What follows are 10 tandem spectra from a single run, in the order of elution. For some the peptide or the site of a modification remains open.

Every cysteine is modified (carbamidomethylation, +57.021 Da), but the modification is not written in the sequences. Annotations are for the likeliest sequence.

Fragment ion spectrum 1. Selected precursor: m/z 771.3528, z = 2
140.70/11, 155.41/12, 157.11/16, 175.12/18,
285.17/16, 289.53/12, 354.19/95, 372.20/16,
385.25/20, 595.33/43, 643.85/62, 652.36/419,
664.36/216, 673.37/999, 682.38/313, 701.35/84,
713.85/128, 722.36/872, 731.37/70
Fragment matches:
y1-H2O	157.11
y1	175.12
b2	285.17
b3-H3PO4	354.19
y3	385.25
precursor-H3PO4++	722.36
Sequence: RQS(ph)PS(ph)PSTRPIR (0.30); else RQSPS(ph)PS(ph)TRPIR (0.25); else RQSPS(ph)PST(ph)RPIR (0.15); else RQS(ph)PSPS(ph)TRPIR (0.10); else something else (0.20)
The peaks do not settle the modification site.
Measured neutral mass: 1540.691 Da

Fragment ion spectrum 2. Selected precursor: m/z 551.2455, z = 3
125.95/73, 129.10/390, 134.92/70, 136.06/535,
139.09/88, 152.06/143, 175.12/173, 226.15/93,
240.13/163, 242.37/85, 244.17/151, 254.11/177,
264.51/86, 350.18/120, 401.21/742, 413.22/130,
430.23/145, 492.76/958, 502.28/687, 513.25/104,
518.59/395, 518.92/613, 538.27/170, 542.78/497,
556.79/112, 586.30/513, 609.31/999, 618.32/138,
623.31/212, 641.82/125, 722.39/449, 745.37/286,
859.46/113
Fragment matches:
y1	175.12
b3-H3PO4	254.11
y3	401.21
y7++	430.23
precursor-H3PO4+++	518.59
precursor-H3PO4+++ isotope	518.92
y4	538.27
y9++	542.78
y10++	586.30
y5	609.31
y11-H2O++	641.82
y6	722.39
y7	859.46
Sequence: S(ph)PSESPQHIAHPER (0.85); else SPS(ph)ESPQHIAHPER (0.10)
The peaks do not settle the modification site.
Molecular formula: C66H103N22O26P
Theoretical neutral mass: 1650.7151 Da
Measured neutral mass: 1650.715 Da

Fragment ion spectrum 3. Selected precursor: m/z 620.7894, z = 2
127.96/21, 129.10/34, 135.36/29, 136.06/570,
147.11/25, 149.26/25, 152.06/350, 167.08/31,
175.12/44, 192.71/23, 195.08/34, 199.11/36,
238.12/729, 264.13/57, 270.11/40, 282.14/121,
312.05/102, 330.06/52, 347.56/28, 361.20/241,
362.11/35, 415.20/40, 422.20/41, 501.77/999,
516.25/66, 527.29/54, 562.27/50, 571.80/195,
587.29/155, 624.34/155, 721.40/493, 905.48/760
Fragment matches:
y1	175.12
b3-H3PO4	238.12
internal PPS-H2O	264.13
internal PPS	282.14
y7++	361.20
b5-H3PO4	422.20
y10++	501.77
y5	527.29
precursor-H3PO4++	571.80
y6	624.34
y7	721.40
y9	905.48
Sequence: S(ph)APPSPPPPGTR (0.99)
Molecular formula: C51H82N15O19P
Theoretical neutral mass: 1239.5649 Da
Measured neutral mass: 1239.564 Da

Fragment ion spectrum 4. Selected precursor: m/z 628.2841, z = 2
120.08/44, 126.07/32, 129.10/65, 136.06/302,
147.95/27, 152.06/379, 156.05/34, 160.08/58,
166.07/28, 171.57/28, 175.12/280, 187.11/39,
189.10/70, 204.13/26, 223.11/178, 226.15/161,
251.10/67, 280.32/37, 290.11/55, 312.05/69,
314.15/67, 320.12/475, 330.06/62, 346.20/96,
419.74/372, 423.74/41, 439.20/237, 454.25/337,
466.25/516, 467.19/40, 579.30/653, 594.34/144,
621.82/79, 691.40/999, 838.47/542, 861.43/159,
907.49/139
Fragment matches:
imm(F)	120.08
y1	175.12
a2	223.11
internal PK	226.15
b2	251.10
b3-H3PO4	320.12
y6++	346.20
y7++	419.74
y8-H3PO4++	454.25
y4	466.25
b4-H3PO4	467.19
precursor-H3PO4++	579.30
y5	594.34
y6	691.40
y7	838.47
y8-H3PO4	907.49
Sequence: SYS(ph)FPKPGHR (0.99)
Molecular formula: C54H79N16O17P
Theoretical neutral mass: 1254.5547 Da
Measured neutral mass: 1254.554 Da

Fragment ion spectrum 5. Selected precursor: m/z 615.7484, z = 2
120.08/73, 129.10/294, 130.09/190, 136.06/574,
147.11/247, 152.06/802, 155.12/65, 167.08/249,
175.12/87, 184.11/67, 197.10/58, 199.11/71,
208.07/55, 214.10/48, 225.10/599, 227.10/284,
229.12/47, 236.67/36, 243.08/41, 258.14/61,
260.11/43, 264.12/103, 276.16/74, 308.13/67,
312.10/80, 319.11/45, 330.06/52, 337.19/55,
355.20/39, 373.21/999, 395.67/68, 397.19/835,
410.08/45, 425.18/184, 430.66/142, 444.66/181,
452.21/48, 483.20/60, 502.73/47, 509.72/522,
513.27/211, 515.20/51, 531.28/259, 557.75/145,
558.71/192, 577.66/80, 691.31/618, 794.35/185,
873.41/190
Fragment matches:
y1-H2O	129.10
y1-NH3	130.09
y1	147.11
b2-NH3	243.08
y2-H2O	258.14
b2	260.11
y2	276.16
internal CGT	319.11
y3-H2O	355.20
y3	373.21
b3-NH3	410.08
y9-H3PO4++	502.73
y5-H2O	513.27
y5	531.28
y6	691.31
y8-H3PO4	873.41
Sequence: QMS(ph)LCGTPEK (0.99)
Molecular formula: C46H80N13O20PS2
Theoretical neutral mass: 1229.4822 Da
Measured neutral mass: 1229.482 Da

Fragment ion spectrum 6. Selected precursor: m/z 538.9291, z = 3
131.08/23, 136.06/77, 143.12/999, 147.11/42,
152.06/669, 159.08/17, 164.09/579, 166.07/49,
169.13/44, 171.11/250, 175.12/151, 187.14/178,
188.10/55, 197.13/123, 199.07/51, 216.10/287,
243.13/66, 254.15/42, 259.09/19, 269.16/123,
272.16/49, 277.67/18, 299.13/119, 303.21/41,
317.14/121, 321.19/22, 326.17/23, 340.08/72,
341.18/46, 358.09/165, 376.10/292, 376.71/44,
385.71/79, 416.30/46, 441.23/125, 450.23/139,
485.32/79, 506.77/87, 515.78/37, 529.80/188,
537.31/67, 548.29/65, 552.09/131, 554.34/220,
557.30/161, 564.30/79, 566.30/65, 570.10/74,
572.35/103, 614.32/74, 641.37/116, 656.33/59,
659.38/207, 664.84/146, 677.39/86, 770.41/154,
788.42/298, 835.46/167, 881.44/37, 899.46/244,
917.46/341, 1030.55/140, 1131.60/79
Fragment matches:
a2	143.12
b2	171.11
y1	175.12
b3-H2O	254.15
b3	272.16
internal TNT-H2O	299.13
y2	303.21
internal TNT	317.14
y3	416.30
y4-H3PO4	485.32
y9-H3PO4++	515.78
y10-H3PO4++	566.30
y5-H3PO4	572.35
y6-H3PO4	659.38
y7-H3PO4	788.42
y8-H3PO4	917.46
y9-H3PO4	1030.55
y10-H3PO4	1131.60
Sequence: GITNTLEESSS(ph)LKR (0.85); else GITNTLEESS(ph)SLKR (0.15)
The peaks do not settle the modification site.
Molecular formula: C63H112N19O28P
Theoretical neutral mass: 1613.7662 Da
Measured neutral mass: 1613.765 Da

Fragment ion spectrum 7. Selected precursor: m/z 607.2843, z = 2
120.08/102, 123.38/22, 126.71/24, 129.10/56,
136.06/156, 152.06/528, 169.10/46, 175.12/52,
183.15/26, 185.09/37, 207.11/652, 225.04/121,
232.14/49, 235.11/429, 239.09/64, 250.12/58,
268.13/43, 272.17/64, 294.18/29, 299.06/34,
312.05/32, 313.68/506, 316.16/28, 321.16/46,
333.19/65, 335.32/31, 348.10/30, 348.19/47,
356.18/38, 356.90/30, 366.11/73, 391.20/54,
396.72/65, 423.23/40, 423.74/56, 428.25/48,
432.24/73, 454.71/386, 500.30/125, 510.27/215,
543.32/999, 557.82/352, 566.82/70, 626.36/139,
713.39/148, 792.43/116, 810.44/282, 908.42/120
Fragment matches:
imm(F)	120.08
internal AP	169.10
y1	175.12
internal PS	185.09
a2	207.11
y2	232.14
b2	235.11
y5++	272.17
y6-H3PO4++	313.68
y3-NH3	316.16
y3	333.19
internal PST(ph)	366.11
y8++	454.71
y5	543.32
y6-H3PO4	626.36
y7-H3PO4	713.39
y8-H3PO4	810.44
y8	908.42
Sequence: SFAPST(ph)PLTGR (0.95)
Molecular formula: C50H81N14O19P
Theoretical neutral mass: 1212.5540 Da
Measured neutral mass: 1212.554 Da

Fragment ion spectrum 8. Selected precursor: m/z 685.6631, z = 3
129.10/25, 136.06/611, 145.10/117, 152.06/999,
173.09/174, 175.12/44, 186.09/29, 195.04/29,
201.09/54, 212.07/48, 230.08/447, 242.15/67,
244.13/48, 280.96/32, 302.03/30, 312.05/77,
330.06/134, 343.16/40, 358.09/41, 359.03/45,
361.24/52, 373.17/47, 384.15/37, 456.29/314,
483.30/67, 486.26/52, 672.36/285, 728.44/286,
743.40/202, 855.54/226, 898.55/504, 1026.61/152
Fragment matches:
y1-H2O	129.10
a2	145.10
b2	173.09
b3	244.13
y3	361.24
b4	373.17
b5	486.26
y7-H3PO4	672.36
y8-H3PO4	743.40
Sequence: TAAELLQSQGSQAGGS(ph)QTLK (0.85); else something else (0.15)
Molecular formula: C81H140N25O35P
Theoretical neutral mass: 2053.9681 Da
Measured neutral mass: 2053.967 Da

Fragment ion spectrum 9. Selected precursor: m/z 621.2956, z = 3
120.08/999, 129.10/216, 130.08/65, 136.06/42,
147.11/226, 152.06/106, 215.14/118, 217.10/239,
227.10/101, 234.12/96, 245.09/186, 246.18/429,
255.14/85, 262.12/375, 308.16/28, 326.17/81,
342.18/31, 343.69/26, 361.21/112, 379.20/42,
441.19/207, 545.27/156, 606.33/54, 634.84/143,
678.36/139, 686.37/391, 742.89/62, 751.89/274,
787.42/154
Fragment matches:
imm(F)	120.08
y1-H2O	129.10
y1-NH3	130.08
y1	147.11
internal PE	227.10
a2	234.12
b2-NH3	245.09
y2	246.18
b2	262.12
internal PEV-H2O	308.16
internal PEV	326.17
y6++	343.69
y3	361.21
internal PEVD	441.19
y11-H3PO4++	606.33
y12-H3PO4++	634.84
y13-H3PO4++	678.36
y6	686.37
y14-H3PO4++	751.89
y7	787.42
Sequence: FNFSGS(ph)KVQTPEVDVK (0.90); else FNFSGSKVQT(ph)PEVDVK (0.05)
The peaks do not settle the modification site.
Molecular formula: C80H125N20O29P
Theoretical neutral mass: 1860.8659 Da
Measured neutral mass: 1860.865 Da

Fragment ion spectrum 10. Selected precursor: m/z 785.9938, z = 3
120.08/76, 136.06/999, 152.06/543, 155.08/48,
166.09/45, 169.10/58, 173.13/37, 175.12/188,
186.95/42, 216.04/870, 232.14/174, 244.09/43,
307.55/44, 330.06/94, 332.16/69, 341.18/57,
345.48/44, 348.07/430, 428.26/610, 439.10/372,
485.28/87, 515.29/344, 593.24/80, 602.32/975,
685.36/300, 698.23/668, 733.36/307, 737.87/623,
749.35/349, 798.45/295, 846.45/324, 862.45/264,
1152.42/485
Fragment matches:
b2	169.10
y1	175.12
imm(Y(ph))	216.04
y2	232.14
b3	332.16
internal SPVG	341.18
y4	428.26
y5	515.29
b5	593.24
y6	602.32
y7-CH4SO	685.36
y7	749.35
y8-CH4SO	798.45
y8	862.45
b11	1152.42
Sequence: APYTCGGDSDQY(ph)VLM(ox)SSPVGR (0.95)
Molecular formula: C95H147N26O38PS2
Theoretical neutral mass: 2354.9549 Da
Measured neutral mass: 2354.960 Da

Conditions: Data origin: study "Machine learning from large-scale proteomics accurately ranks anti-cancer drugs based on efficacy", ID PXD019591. Derived from Homo sapiens. Recorded for this sample: material: cancer cell line. Proteins were proteolysed with trypsin. Source instrument: Q Exactive Plus.